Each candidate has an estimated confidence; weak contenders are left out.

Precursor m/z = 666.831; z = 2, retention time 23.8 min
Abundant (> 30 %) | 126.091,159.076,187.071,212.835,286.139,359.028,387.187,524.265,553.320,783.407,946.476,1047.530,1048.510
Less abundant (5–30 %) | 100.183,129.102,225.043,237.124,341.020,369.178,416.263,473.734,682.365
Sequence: DAVTYTEHAK[Acetyl]R
ID confidence: 0.99
Not ruled out: nothing close
Modified residues: acetylation on K10
Theoretical neutral mass: 1331.6470 Da
Matched intensity: 66%
Bond coverage: 7 of 10
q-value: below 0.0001
Source protein: Histone H4 (H4C1, P62805)
Measured neutral mass: 1331.647 Da
Peak labels:
  126.091 K(ac)-NH3 immonium
  159.076 a(2)
  187.071 b(2)
  286.139 b(3)
  369.178 b(4)-H2O
  387.187 b(4)
  416.263 y(3)
  473.734 y(7)²⁺
  524.265 y(8)²⁺
  553.320 y(4)
  682.365 y(5)
  783.407 y(6)
  946.476 y(7)
  1047.530 y(8)

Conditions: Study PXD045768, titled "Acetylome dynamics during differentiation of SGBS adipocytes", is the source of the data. The sample originates from Homo sapiens. Sample conditions: strain: SGBS; material: differentiating adipocytes (cells); treatment: adipogenic differentiation; extract: acetyl-lysine immunoaffinity enriched peptides. The protease used was trypsin. Spectra from Q Exactive HF.